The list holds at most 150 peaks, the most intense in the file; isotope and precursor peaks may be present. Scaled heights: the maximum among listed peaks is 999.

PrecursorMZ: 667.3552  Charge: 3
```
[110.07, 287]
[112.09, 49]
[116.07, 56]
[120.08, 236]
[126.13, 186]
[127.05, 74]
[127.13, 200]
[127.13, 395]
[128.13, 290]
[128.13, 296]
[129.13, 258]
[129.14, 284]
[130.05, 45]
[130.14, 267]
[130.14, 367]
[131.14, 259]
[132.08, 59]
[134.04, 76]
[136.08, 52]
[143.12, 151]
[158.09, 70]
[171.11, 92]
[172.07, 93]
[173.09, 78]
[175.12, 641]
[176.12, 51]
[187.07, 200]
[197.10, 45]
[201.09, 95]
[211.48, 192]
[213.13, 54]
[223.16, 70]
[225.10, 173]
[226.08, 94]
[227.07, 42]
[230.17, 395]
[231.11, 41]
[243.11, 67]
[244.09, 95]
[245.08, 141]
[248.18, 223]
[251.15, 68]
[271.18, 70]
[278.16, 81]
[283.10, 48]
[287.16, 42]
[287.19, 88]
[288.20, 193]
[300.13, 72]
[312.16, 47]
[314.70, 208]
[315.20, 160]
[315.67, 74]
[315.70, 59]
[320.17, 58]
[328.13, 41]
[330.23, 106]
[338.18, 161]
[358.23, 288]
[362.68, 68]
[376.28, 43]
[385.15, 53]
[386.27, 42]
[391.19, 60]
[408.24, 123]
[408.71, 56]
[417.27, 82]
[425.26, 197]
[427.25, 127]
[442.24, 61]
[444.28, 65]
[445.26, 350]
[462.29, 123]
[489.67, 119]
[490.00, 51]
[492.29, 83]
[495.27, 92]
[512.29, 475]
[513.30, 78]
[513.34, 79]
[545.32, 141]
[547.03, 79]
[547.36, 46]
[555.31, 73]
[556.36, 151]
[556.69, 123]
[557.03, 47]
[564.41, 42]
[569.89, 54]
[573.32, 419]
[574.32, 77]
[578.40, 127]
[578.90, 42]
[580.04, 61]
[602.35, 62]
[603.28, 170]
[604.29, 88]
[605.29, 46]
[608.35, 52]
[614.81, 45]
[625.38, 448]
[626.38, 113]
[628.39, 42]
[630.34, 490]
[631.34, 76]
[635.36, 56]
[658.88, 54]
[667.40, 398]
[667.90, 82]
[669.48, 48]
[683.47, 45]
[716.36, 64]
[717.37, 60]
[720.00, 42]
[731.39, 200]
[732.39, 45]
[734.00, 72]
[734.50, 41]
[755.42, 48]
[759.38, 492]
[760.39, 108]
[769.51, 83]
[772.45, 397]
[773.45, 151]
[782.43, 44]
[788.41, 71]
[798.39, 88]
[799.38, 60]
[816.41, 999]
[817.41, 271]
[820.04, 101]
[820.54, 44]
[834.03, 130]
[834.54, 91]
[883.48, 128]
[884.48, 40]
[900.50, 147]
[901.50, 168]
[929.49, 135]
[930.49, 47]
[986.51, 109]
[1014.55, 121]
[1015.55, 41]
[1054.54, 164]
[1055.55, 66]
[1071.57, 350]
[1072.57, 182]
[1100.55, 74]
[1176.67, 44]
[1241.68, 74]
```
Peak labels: immonium H (110.07), immonium R-NH3 (112.09), immonium F (120.08), reporter ion (126.13), reporter ion (127.13), reporter ion (127.13), reporter ion (128.13), reporter ion (128.13), reporter ion (129.13), reporter ion (129.14), reporter ion (130.14), reporter ion (130.14), reporter ion (131.14), int(GL-CO) (143.12), y1-NH3+ (158.09), int(GL) (171.11), int(GN) (172.07), y1+ (175.12), y1+ isotope (176.12), int(GE) (187.07), int(SH-CO) (197.10), y3++ (213.13), int(HI-CO) (223.16), int(SH) (225.10), int(GEG-H2O) (226.08), intact tag (230.17), int(NQ) (243.11), int(GEG) (244.09), int(HI) (251.15), y2-NH3+ (271.18), b1+ (287.19), y2+ (288.20), int(GNQ) (300.13), int(LSH-H2O) (320.17), a2+ (330.23), int(LSH) (338.18), b2+ (358.23), y3-NH3+ (408.24), a3+ (417.27), y3+ (425.26), b3-H2O+ (427.25), y7-NH3++ (442.24), b3+ (445.26), y4-NH3+ (495.27), y4+ (512.29), y4+ isotope (513.30), a4+ (545.32), b4-H2O+ (555.31), b4+ (573.32), b4+ isotope (574.32), a5+ (602.35), y5-NH3+ (608.35), y5+ (625.38), y5+ isotope (626.38), b5+ (630.34), b5+ isotope (631.34), a6+ (731.39), a6+ isotope (732.39), y6-NH3+ (755.42), b6+ (759.38), b6+ isotope (760.39), y6+ (772.45), y6+ isotope (773.45), a7+ (788.41), b7-H2O+ (798.39), b7-NH3+ (799.38), b7+ (816.41), b7+ isotope (817.41), y7-NH3+ (883.48), y7-NH3+ isotope (884.48), y7+ (900.50), a8+ (901.50), b8+ (929.49), b8+ isotope (930.49), b9+ (986.51), y8+ (1014.55), y8+ isotope (1015.55), y9-NH3+ (1054.54), y9-NH3+ isotope (1055.55), y9+ (1071.57), y9+ isotope (1072.57), b10+ (1100.55), y11+ (1241.68)
Candidate peptides: {"[+229.1629]-GASQGEGLGNQFLSHIR": 0.99}
Mods: a TMT 6/10/11-plex tag on the N-terminus
Share of listed intensity explained: 73%
Protein match: Ribosome-binding ATPase YchF (ychF, Q31QT3)
Species: Synechococcus elongatus
Measured neutral mass: 1999.044 Da

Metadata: The sample was sourced from Synechococcus elongatus PCC 7942 = FACHB-805. Sample conditions: strain: PCC 7942. The sample was digested using trypsin. Run on Q Exactive HF.